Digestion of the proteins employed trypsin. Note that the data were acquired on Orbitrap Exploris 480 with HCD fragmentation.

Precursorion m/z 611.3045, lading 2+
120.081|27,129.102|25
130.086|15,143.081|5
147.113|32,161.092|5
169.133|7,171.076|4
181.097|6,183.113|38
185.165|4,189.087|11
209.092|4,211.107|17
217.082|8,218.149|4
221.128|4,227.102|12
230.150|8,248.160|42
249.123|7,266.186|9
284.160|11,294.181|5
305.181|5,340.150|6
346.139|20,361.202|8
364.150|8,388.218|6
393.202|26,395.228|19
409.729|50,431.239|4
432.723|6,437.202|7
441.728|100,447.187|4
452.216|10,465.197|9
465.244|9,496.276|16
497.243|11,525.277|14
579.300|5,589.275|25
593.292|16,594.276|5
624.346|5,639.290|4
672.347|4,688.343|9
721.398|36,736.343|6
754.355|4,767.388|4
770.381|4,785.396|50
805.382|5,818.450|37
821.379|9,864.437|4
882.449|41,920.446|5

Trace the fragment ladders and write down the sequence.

Precursor (2+) at m/z 611.3045: neutral mass 1220.594 Da.

y series read C-terminus first; origin at water plus a proton (19.018):
y1 147.113: +128.095 = K
y2 218.149: +71.036 = A
y3 305.181: +87.032 = S
y4 452.216: +147.035 = M(+15.99)
y5 589.275: +137.059 = H
y6 688.343: +99.068 = V
y7 785.396: +97.053 = P
y8 882.449: +97.053 = P
MH+ - last y ion: 339.15 = residues not identified by this step

b fragments, read from the N-terminus, starting with one proton (1.007):
b? 211.107: +210.100 = residues not identified by this step
b? 340.150: +129.043 = E
b? 437.202: +97.052 = P
b? 770.381: +333.179 = residues not identified by this step

Together the steps give [210.100 Da]EPPVHM(ox)SAK, with each open stretch written as its mass.

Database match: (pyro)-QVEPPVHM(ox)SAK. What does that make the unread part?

210.100: (pyro)-QV, 210.100 by calculation
Calculated mass 1220.586 Da; observed 1220.594 Da.

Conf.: high
Peaks accounted for: 147.113 y1 +K | 218.149 y2 +A | 305.181 y3 +S | 452.216 y4 +M(ox) | 589.275 y5 +H | 688.343 y6 +V | 785.396 y7 +P | 393.202 y7²⁺ | 882.449 y8 +P | 441.728 y8²⁺ | 211.107 b2 +(pyro)-QV | 340.150 b3 +E | 437.202 b4 +P | 770.381 b7 +PVH | 129.102 y1-H2O | 130.086 y1-NH3 | 388.218 y4-CH4SO | 525.277 y5-CH4SO | 624.346 y6-CH4SO | 721.398 y7-CH4SO | 767.388 y7-H2O | 361.202 y7-CH4SO²⁺ | 818.450 y8-CH4SO | 864.437 y8-H2O | 409.729 y8-CH4SO²⁺ | 432.723 y8-H2O²⁺ | 497.243 y9-H2O²⁺ | 183.113 a2 | 579.300 p-CH4SO²⁺ | 209.092 int. EP-H2O | 227.102 int. EP | 294.181 int. PPV | 431.239 int. PPVH | 639.290 int. PVHM(ox)SA